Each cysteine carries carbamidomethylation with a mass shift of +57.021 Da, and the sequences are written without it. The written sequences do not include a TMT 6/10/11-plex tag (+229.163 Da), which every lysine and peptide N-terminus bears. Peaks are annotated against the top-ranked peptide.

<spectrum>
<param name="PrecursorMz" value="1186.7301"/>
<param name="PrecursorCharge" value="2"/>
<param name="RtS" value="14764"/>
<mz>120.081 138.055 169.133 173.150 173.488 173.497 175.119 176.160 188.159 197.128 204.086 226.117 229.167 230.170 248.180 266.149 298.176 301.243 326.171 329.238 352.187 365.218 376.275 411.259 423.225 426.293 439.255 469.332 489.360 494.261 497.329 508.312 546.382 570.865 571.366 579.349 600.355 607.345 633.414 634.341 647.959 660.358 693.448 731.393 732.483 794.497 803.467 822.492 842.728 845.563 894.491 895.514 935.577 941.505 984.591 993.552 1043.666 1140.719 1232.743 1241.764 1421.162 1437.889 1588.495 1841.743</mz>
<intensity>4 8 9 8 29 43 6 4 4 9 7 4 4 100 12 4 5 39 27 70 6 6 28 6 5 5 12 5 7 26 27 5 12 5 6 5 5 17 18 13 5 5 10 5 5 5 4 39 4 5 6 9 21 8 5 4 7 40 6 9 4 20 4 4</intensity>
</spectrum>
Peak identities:
169.133	int(PV-CO)
197.128	int(PV)
230.170	intact tag
266.149	int(PAP)
298.176	int(PVT)
301.243	a1
326.171	int(PVE)
329.238	b1
365.218	int(PAPV)
376.275	y1
411.259	int(IPVT)
426.293	b2
439.255	int(PVEI)
469.332	a3
489.360	y2
494.261	int(PAPVE)
497.329	b3
508.312	int(PPTLV)
546.382	y3
570.865	y9++
571.366	y9++ isotope
607.345	int(PAPVEI)
633.414	y4
693.448	b5
732.483	y5
794.497	a6
822.492	b6
845.563	y6
935.577	b7
1043.666	y8
1140.719	y9
1232.743	b10
1241.764	y10
1437.889	y12
Top candidate: VPAPVEIPVTPPTLVSGLK (99%)
Mods: only the fixed ones; Calculated mass: 2371.4496 Da; Mass error: -1.7 ppm; Cleavages seen: 15 of 18; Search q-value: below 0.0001; Residues the ladder does not order: P4-V5, P8-V9, P12-T13

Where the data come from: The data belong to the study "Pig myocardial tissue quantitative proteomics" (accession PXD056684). Sample origin: Sus scrofa domesticus. Conditions of this sample: strain: Large White; material: myocardial tissue. The sample was digested using trypsin. How were the spectra acquired? On Orbitrap Fusion, using HCD.